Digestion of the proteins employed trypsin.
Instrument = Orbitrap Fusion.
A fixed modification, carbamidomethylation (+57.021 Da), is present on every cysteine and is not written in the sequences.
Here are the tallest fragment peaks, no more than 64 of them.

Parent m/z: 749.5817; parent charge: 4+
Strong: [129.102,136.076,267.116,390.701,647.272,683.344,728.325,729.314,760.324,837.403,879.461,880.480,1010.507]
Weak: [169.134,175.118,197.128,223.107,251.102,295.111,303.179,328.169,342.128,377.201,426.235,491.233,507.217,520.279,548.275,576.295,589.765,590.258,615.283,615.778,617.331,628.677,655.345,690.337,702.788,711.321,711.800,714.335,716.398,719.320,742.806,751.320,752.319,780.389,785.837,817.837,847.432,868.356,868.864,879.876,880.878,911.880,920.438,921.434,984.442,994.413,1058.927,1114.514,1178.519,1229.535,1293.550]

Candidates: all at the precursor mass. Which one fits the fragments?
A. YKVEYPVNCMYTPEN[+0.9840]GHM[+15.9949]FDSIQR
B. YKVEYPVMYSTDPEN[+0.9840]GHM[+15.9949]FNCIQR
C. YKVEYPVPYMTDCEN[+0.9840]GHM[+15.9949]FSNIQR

Selected: B, YKVEYPVMYSTDPEN[+0.9840]GHM[+15.9949]FNCIQR. How many b and y ions does each candidate match? 8 for A, 23 for B and 9 for C.

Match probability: 0.98
Identified fragments: [(136.076, "Imm-Y"), (169.134, "internal-PV-CO"), (175.118, "y1"), (197.128, "internal-PV"), (223.107, "internal-YS-CO"), (251.102, "internal-YS"), (267.116, "internal-MY-CO"), (295.111, "internal-MY"), (303.179, "y2"), (328.169, "internal-PVM"), (342.128, "internal-DPE"), (390.701, "b6 2+"), (491.233, "internal-YPVM"), (507.217, "y12 3+"), (520.279, "b4"), (576.295, "y4"), (589.765, "y9 2+"), (615.283, "y10-CH4SO 2+"), (647.272, "y10 2+"), (655.345, "a5"), (683.344, "b5"), (690.337, "y5"), (702.788, "y11-H2O 2+"), (711.800, "y11 2+"), (728.325, "y12-CH4SO 2+"), (751.320, "y12-H2O 2+"), (760.324, "y12 2+"), (780.389, "b6"), (785.837, "y13-CH4SO 2+"), (817.837, "y13 2+"), (837.403, "y6"), (868.356, "y14 2+"), (868.864, "y14 2+ isotope"), (879.461, "b7"), (879.876, "y15-CH4SO 2+"), (911.880, "y15 2+"), (920.438, "y7-CH4SO"), (921.434, "y7-CH4SO isotope"), (984.442, "y7"), (1010.507, "b8"), (1058.927, "y17 2+"), (1178.519, "y9"), (1229.535, "y20-H2O 2+"), (1293.550, "y10")]